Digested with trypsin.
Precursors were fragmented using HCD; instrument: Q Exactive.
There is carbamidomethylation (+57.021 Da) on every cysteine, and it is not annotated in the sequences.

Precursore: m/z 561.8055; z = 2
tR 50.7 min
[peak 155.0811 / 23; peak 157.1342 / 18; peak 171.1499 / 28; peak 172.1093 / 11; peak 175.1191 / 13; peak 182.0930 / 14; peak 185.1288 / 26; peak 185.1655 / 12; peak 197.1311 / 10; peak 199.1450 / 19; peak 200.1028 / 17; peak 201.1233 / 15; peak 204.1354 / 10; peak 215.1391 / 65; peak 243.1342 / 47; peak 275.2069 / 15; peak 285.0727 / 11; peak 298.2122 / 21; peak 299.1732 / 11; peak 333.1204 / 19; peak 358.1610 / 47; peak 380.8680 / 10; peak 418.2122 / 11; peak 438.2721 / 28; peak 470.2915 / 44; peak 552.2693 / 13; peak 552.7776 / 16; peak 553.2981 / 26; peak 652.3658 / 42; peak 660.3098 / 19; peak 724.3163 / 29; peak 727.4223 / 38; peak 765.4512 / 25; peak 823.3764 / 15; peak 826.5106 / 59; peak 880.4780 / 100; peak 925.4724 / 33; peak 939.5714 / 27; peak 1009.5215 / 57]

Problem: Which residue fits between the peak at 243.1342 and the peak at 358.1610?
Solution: That is a gap of 115.0268, so it matches aspartate (D) (residue mass 115.0269).

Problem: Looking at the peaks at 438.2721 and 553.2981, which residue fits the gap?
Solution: Difference 115.0260, in line with aspartate (D) (residue mass 115.0269).

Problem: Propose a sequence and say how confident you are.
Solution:
  IEDIVDYKK - 0.99

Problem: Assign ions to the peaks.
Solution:
- 275.2069: y2 +KK
- 438.2721: y3 +Y
- 553.2981: y4 +D
- 652.3658: y5 +V
- 765.4512: y6 +I
- 880.4780: y7 +D
- 1009.5215: y8 +E
- 243.1342: b2 +IE
- 358.1610: b3 +D
- 215.1391: a2

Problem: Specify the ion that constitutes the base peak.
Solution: The ion y7 gives the peak at m/z 880.4780; it corresponds to the last 7 residues (DIVDYKK), charge 1+.

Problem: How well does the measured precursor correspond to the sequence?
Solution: Using the theoretical m/z of 561.8057, one obtains an error of -0.3 ppm.

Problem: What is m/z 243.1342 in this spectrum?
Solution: Ion: b2. m/z: 243.1342. Corresponds to the first 2 residues (IE), charge 1+.